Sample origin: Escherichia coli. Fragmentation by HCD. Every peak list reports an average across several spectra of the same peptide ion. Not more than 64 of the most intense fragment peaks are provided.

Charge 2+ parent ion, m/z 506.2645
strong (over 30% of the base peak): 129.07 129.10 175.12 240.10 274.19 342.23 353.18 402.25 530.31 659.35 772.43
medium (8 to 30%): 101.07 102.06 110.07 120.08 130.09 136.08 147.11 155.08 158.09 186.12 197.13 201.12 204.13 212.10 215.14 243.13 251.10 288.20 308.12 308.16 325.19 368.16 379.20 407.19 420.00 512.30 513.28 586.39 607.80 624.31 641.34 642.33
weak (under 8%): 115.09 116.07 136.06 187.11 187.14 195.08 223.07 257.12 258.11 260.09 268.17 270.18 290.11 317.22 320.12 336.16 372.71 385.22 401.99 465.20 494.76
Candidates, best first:
  Q(pyro)QLEQQVR (99%)
Mods: cyclisation to pyroglutamate on Q1
Share of listed intensity explained: 61%
Backbone bonds with an ion: 6 of 7
From protein: Type I restriction enzyme EcoKI endonuclease subunit (hsdR, P08956)
Residues: 152-159
Species: Escherichia coli
Peak assignments: {"101.07": "Q immonium", "102.06": "E immonium", "158.09": "y1-NH3+", "175.12": "y1+", "212.10": "a2+", "215.14": "internal LE-CO", "223.07": "b2-NH3+", "240.10": "b2+", "243.13": "internal LE", "257.12": "internal QQ", "258.11": "internal EQ", "274.19": "y2+", "325.19": "a3+", "336.16": "b3-NH3+", "353.18": "b3+", "385.22": "y3-NH3+", "402.25": "y3+", "465.20": "b4-NH3+", "512.30": "y4-H2O+", "513.28": "y4-NH3+", "530.31": "y4+", "641.34": "y5-H2O+", "642.33": "y5-NH3+", "659.35": "y5+", "772.43": "y6+"}